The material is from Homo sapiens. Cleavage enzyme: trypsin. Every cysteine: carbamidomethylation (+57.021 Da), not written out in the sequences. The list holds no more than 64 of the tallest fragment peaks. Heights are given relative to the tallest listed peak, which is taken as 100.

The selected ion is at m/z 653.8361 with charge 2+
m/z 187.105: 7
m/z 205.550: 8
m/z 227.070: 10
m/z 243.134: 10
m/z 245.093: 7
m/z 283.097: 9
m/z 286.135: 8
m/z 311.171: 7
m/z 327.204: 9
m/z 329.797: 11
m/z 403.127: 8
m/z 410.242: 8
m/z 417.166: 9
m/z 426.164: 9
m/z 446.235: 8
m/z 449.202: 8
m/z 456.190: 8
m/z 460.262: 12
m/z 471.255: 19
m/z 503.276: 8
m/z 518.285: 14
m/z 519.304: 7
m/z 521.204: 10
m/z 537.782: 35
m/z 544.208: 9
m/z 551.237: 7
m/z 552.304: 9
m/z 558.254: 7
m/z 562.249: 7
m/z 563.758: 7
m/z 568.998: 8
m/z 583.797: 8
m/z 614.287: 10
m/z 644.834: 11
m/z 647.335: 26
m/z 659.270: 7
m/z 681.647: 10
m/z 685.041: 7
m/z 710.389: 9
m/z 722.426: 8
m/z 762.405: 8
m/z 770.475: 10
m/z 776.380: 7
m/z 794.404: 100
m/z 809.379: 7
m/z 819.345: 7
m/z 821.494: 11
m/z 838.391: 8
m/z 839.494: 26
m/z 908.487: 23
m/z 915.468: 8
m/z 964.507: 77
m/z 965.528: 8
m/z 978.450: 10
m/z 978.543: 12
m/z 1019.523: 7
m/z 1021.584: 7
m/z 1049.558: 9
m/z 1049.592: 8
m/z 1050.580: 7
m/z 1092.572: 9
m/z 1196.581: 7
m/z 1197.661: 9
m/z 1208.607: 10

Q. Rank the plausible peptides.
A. VDQGIFEELTR, probability 99%

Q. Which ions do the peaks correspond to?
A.
y6: 794.404
y8: 964.507
y9-H2O^2+: 537.782
y5: 647.335
parent-H2O^2+: 644.834
y9: 1092.572
a2: 187.105

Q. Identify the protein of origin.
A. TBC1 domain family member 9B (TBC1D9B, Q66K14), residues 637 to 647.

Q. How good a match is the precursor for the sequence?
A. The computed m/z is 653.8355; the error is therefore +0.9 ppm.

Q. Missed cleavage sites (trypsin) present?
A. None present.